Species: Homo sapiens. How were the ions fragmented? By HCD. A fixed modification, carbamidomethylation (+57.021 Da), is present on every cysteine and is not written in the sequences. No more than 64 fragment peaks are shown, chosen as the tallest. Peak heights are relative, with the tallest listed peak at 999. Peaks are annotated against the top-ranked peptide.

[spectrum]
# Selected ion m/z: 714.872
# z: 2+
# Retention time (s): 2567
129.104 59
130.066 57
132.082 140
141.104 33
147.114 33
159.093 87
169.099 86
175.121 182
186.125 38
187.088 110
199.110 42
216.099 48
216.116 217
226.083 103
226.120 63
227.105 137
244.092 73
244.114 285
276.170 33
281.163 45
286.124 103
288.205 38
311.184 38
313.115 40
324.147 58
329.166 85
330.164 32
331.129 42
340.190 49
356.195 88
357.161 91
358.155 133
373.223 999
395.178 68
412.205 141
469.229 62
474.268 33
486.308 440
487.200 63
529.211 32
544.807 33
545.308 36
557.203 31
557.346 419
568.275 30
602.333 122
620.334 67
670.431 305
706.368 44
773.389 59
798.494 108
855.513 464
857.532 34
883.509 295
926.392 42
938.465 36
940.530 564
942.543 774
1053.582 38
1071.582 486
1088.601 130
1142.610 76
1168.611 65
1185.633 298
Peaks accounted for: W immonium (159.093), y1 (175.121), internal PT (199.110), a2 (216.116), y2 (276.170), internal NES-H2O (313.115), internal NES (331.129), y3-NH3 (356.195), b3 (358.155), y3 (373.223), y4 (486.308), b4 (487.200), b5-NH3 (557.203), y5 (557.346), y6 (670.431), y7 (798.494), y8 (855.513), y9 (942.543), y10-H2O (1053.582), y10 (1071.582), y11-NH3 (1168.611), y11 (1185.633)
Shortlist:
- GWNESGQLALPTR	0.99
Calculated monoisotopic mass: 1427.7157 Da; Cleavages seen: 11 of 12; Source protein: RCC1 domain-containing protein 1 (RCCD1, A6NED2); Organism: Homo sapiens; Neutral mass: 1427.729 Da; Residues the ladder does not order: G1-W2